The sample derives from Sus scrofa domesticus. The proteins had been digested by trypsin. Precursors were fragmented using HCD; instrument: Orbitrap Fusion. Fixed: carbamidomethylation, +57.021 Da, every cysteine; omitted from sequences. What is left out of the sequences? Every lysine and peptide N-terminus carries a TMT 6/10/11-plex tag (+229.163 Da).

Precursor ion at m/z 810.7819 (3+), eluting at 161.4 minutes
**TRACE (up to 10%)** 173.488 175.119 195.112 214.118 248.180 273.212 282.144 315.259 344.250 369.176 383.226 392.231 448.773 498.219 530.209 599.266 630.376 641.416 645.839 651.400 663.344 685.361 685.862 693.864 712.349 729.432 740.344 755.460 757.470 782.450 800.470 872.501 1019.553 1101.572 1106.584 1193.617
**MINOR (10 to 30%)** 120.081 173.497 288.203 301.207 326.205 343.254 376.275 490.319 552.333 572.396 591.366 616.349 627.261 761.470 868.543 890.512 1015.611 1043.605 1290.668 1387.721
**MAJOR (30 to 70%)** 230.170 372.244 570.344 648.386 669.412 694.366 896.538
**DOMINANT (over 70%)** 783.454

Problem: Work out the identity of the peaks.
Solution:
120.081 → imm F
195.112 → PP internal
214.118 → VN internal
230.170 → whole tag
273.212 → a1+
282.144 → PPS internal
301.207 → b1+
344.250 → a2+
369.176 → PPSS internal
372.244 → b2+
376.275 → y1+
490.319 → y2+
498.219 → PPSSE internal
530.209 → PSSEE internal
552.333 → b4-H2O+
570.344 → b4+
591.366 → y3+
627.261 → PPSSEE internal
630.376 → y4-H2O+
641.416 → a5+
645.839 → y10++
648.386 → y4+
651.400 → b5-H2O+
669.412 → b5+
685.361 → y11-H2O++
685.862 → y11-H2O++ M+1
694.366 → y11++
755.460 → a6+
761.470 → y5+
783.454 → b6+
868.543 → a7+
872.501 → y6-H2O+
890.512 → y6+
896.538 → b7+
1015.611 → a8+
1019.553 → y7+
1043.605 → b8+
1106.584 → y8+
1193.617 → y9+
1290.668 → y10+
1387.721 → y11+

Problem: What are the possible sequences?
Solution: AAPTVNLFPPSSEELGTNK
How sure: 99%

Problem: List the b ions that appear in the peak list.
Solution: b1, b2, b4, b5, b6, b7 and b8.